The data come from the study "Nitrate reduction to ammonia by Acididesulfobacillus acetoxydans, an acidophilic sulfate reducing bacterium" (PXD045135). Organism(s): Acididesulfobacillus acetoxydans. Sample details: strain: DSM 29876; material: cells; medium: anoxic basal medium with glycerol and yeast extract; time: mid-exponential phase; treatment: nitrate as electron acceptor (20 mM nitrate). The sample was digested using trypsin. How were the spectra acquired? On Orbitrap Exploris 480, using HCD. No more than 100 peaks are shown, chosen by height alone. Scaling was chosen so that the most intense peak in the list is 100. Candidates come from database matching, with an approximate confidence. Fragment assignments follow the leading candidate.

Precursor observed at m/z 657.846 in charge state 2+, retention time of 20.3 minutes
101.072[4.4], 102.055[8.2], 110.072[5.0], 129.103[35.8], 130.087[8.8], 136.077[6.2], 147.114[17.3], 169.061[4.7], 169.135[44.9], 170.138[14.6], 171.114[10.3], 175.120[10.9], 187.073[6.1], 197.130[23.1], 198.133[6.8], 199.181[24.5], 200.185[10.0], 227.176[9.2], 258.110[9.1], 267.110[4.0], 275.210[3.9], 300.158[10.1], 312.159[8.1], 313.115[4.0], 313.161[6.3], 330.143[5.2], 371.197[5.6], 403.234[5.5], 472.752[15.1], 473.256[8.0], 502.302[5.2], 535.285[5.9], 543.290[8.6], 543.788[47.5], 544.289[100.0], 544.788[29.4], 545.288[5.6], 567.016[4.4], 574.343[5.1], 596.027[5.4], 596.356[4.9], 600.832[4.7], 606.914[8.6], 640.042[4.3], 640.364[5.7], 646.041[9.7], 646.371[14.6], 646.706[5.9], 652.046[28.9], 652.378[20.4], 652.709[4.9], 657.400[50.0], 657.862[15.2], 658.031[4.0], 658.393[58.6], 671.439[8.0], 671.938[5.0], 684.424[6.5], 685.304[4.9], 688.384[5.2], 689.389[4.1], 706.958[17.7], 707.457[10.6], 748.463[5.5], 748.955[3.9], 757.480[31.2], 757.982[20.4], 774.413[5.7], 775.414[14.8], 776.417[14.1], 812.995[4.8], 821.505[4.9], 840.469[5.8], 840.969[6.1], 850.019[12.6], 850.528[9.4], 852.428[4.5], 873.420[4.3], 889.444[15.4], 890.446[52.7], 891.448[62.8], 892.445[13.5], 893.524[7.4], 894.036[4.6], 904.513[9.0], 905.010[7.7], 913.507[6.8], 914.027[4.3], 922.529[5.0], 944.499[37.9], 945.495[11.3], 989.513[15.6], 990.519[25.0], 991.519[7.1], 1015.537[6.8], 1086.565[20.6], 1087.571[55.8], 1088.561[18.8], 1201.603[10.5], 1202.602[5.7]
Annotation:
m/z 147.114: y(1)
m/z 944.499: y(8)
m/z 472.752: y(8)++
m/z 1015.537: y(9)
m/z 1201.603: y(11)
m/z 171.114: b(2)
m/z 300.158: b(3)
m/z 371.197: b(4)
m/z 129.103: y(1)-H2O
m/z 130.087: y(1)-NH3
m/z 102.055: immonium E
m/z 473.256: y(8)++ M+1
m/z 945.495: y(8) M+1
m/z 1202.602: y(11) M+1
Call: IGEAPEESEILK, 90%
Chemical formula: C57H95N13O22
Backbone bonds with an ion: 5 of 11
From protein: Citramalate synthase (DEACI_0065, A0A8S0VVG6)
Protein positions: 140-151
Protein's organism: Acididesulfobacillus acetoxydans
Residues whose order the peaks leave open: P5-L11
Probably co-isolated: LLPVDSNAVVER (2+, m/z 656.37): y(1) 175.120, b(2) 227.176, y(3) 403.234, y(4) 502.302, y(7) 774.413, y(8) 889.444